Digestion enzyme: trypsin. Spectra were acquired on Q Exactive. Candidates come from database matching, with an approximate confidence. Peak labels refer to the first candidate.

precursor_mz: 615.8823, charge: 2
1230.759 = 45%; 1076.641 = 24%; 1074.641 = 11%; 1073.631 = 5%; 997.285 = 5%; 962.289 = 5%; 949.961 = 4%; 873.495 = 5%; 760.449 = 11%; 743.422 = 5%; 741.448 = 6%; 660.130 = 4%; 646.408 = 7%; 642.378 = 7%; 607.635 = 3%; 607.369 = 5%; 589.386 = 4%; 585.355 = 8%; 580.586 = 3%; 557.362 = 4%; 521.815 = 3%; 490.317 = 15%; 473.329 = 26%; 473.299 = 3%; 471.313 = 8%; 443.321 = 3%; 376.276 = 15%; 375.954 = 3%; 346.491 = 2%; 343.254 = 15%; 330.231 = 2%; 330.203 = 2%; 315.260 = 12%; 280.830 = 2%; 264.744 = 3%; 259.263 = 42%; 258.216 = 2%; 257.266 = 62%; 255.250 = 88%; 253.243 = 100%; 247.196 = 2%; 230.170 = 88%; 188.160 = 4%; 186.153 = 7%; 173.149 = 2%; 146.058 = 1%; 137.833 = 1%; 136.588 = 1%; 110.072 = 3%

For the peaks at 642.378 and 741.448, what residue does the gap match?
Gap 99.070: valine (V), residue mass 99.068.

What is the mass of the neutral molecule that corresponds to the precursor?
Mass (neutral) 1229.750 Da, computed as (m/z − 1.00728) × 2.

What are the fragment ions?
y1 +K[TMT6plex]: 376.276
y2 +N: 490.317
y3 +V: 589.386
y4 +G: 646.408
y5 +N: 760.449
b1 +[TMT6plex]-L: 343.254
b2 +Q: 471.313
b3 +N: 585.355
b4 +G: 642.378
b5 +V: 741.448
y5-NH3: 743.422
a1: 315.260
a2: 443.321
a3: 557.362
prec-NH3^2: 607.369
prec: 1230.759
cleaved tag: 230.170

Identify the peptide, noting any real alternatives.
[TMT6plex]-LQNGVNK[TMT6plex]
Confidence in the match: 99%

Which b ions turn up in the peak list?
b1, b2, b3, b4 and b5.

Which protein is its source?
RuBisCO large subunit-binding protein subunit beta, chloroplastic (P08927, Pisum sativum), residues 65 to 71 (not unique: other genes encoding it, 1).

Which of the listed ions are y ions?
y1, y2, y3, y4 and y5.

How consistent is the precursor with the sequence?
The theoretical m/z is 615.8822, which gives an error of +0.2 ppm.